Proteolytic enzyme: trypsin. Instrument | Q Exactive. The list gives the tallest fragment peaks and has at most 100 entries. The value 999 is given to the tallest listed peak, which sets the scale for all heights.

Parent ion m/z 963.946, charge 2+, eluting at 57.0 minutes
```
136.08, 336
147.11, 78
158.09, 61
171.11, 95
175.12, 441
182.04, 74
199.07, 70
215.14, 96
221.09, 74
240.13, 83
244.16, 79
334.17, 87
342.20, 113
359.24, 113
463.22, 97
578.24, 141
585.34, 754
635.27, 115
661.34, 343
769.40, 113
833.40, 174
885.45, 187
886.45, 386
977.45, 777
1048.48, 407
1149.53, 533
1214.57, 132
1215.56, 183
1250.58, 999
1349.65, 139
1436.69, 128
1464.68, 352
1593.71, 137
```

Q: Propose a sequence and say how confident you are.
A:
1) YGIEDVTTAGSGDMQQVR | 99%

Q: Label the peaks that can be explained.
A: 1250.58 is y12, 977.45 is y9, 1149.53 is y11, 175.12 is y1, 1048.48 is y10, 1464.68 is y14, 661.34 is y5, 136.08 is Y immonium, 833.40 is y7, 578.24 is b5, 1349.65 is y13, 1593.71 is y15, 463.22 is b4, 171.11 is internal-GI, 334.17 is b3, 221.09 is b2, 158.09 is y1-NH3

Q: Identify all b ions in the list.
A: b2, b3, b4 and b5.

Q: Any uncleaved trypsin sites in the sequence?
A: No missed sites.